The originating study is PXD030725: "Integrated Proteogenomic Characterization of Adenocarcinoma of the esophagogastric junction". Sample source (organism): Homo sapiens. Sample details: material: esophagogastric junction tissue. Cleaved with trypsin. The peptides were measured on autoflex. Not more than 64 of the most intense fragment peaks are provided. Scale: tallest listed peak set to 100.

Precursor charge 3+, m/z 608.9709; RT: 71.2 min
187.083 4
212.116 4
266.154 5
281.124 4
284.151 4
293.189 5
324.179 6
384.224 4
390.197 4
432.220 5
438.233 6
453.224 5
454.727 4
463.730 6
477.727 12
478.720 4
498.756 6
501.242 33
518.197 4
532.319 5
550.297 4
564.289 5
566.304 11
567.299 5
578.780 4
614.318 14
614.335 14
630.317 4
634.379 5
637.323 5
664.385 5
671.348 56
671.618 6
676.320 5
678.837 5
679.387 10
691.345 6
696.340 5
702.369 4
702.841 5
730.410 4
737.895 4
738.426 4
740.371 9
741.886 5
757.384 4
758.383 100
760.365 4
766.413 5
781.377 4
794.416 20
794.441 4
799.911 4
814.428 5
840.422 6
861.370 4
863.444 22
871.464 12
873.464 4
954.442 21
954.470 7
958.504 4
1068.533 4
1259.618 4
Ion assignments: 501.242 (y3 +YYR), 614.335 (y4 +I), 671.348 (y5 +G), 758.383 (y6 +S), 871.464 (y7 +L), 1259.618 (y10 +LDC[Carbamidomethyl]), 630.317 (y10(2+)), 453.224 (b4), 566.304 (b5 +I), 679.387 (b6 +L), 794.416 (b7 +D), 954.442 (b8 +C[Carbamidomethyl]), 477.727 (b8(2+)), 740.371 (y6-H2O), 532.319 (internal PAHIL)
ID: FPAHILDC[Carbamidomethyl]LSGIYYR
Est. probability: 0.99
Close rivals: none
Modifications: carbamidomethylation on C8; Mass error: -6.6 ppm; Intensity explained: 56%; Cleavages seen: 9 of 14; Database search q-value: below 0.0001; Observed mass: 1823.891 Da